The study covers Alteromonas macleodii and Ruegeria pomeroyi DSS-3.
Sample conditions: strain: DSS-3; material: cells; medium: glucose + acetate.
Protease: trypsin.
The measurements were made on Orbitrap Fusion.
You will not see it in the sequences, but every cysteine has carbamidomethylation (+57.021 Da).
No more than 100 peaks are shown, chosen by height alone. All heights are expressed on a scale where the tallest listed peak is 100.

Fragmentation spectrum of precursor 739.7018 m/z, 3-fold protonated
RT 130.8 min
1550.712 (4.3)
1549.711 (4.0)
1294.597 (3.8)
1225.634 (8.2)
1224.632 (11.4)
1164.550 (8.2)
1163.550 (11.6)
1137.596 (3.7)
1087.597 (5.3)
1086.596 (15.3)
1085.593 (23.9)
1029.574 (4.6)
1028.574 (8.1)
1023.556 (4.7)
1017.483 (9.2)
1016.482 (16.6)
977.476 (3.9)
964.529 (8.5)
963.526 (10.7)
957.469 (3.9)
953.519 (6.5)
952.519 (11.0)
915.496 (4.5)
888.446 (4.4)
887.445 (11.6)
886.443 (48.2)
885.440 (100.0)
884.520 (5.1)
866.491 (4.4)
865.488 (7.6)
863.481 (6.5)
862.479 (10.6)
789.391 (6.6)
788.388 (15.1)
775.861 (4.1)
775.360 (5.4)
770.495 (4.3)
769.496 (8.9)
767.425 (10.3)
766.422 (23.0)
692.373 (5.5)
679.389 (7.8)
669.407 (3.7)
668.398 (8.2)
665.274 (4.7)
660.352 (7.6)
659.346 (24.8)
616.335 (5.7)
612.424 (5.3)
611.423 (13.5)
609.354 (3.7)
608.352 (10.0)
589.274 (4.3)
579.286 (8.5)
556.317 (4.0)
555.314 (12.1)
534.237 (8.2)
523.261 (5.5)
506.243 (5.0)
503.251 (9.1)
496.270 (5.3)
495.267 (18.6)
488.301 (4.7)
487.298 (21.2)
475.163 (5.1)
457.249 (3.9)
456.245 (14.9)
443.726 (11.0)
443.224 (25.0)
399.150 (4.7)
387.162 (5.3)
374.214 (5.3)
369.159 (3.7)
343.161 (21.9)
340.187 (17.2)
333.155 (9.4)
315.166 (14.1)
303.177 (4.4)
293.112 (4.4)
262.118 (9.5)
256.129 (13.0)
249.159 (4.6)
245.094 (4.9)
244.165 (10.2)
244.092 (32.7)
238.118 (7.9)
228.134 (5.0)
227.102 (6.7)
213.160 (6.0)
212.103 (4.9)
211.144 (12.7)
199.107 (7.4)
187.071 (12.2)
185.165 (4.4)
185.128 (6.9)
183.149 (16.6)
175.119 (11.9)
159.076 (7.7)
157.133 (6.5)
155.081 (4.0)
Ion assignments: y1 at 175.119 | y3 at 303.177 | y4 at 374.214 | y5 at 487.298 | y7 at 659.346 | y8 at 788.388 | y9 at 885.440 | y9^2 at 443.224 | y10 at 1016.482 | y11 at 1163.550 | y12 at 1294.597 | y15 at 1549.711 | y15^2 at 775.360 | b2 at 187.071 | b3 at 244.092 | b4 at 343.161 | b5 at 456.245 | b6 at 555.314 | b7 at 668.398 | a2 at 159.076 | a4 at 315.166 | int(PG) at 155.081 | int(LA-CO) at 157.133 | int(LP-CO) at 183.149 | int(LA) at 185.128 | int(VL-CO) at 185.165 | int(PE-CO) at 199.107 | int(LP) at 211.144 | int(VL) at 213.160 | int(PE) at 227.102 | int(AGV) at 228.134 | int(PGT-H2O) at 238.118 | int(PGT) at 256.129 | int(PEGD) at 399.150 | int(PGTMF) at 534.237 | int(PGTMFM) at 665.274 | b3 13C at 245.094 | y9^2 13C at 443.726 | b5 13C at 457.249 | y5 13C at 488.301 | b6 13C at 556.317 | y7 13C at 660.352 | b7 13C at 669.407 | y15^2 13C at 775.861 | y8 13C at 789.391 | y9 13C at 886.443 | y9 13C2 at 887.445 | y9 13C3 at 888.446 | y10 13C at 1017.483 | y11 13C at 1164.550 | y15 13C at 1550.712
Proposed peptides: {"DAGVLVLPGTMFMPEGDLAGAR": "90%"}
Mods: none; Precursor error: -6.0 ppm; Share of listed intensity explained: 61%; Cleavages seen: 16 of 21; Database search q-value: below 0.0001; Protein: aspartate transaminase (SPO2144, Q5LRI4); Location: 344-365; Taxon: Ruegeria pomeroyi; Neutral mass: 2216.084 Da; Order not shown by the fragments: D1-A2, P8-T10, G16-D17, G20-A21
Probably mixed in: FNAVMAGLAASVGGSDSAPLLLR (3+), giving b2 at 262.118 | b3 at 333.155 | y5 at 611.423 | y7 at 769.496 | y8 at 884.520 | y10 at 1028.574 | y11 at 1085.593